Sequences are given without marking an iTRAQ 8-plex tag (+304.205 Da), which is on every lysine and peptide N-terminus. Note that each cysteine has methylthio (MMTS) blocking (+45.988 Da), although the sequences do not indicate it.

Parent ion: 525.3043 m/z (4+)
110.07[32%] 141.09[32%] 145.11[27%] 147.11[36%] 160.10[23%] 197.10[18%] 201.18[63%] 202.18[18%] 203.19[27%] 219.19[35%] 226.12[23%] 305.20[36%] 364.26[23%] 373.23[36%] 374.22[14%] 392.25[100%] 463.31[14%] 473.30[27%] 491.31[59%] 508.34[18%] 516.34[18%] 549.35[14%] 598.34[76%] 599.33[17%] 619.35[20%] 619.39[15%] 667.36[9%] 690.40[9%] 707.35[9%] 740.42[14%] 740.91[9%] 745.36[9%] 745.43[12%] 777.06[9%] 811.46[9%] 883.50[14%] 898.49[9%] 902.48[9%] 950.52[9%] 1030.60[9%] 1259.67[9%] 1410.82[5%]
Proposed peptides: {"SVQPQSHKPQPTR": 0.90}
Intensity explained: 39%
Backbone bonds with an ion: 5 of 12
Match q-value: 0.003
Protein match: La-related protein 1 (LARP1, Q6PKG0)
Position in protein: 186-198
Taxon: Homo sapiens
Observed mass: 2097.188 Da
Fragment ions:
110.07[32%](imm(H)) 141.09[32%](unknown) 145.11[27%](unknown) 147.11[36%](unknown) 160.10[23%](unknown) 197.10[18%](unknown) 201.18[63%](unknown) 202.18[18%](unknown) 203.19[27%](unknown) 219.19[35%](unknown) 226.12[23%](unknown) 305.20[36%](unknown) 364.26[23%](unknown) 373.23[36%](y(3)) 374.22[14%](unknown) 392.25[100%](b(1)) 463.31[14%](a(2)) 473.30[27%](b(2)-H2O) 491.31[59%](b(2)) 508.34[18%](unknown) 516.34[18%](unknown) 549.35[14%](unknown) 598.34[76%](y(5)) 599.33[17%](unknown) 619.35[20%](y(8)-NH3^2+) 619.39[15%](unknown) 667.36[9%](unknown) 690.40[9%](unknown) 707.35[9%](unknown) 740.42[14%](y(10)^2+) 740.91[9%](unknown) 745.36[9%](unknown) 745.43[12%](unknown) 777.06[9%](unknown) 811.46[9%](unknown) 883.50[14%](unknown) 898.49[9%](unknown) 902.48[9%](unknown) 950.52[9%](unknown) 1030.60[9%](unknown) 1259.67[9%](unknown) 1410.82[5%](unknown)

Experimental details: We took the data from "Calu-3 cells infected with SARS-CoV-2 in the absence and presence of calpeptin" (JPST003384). The sample material stems from Homo sapiens. Sample conditions: strain: Calu-3; material: cells. Digestion of the proteins employed trypsin. MS used: TripleTOF 5600.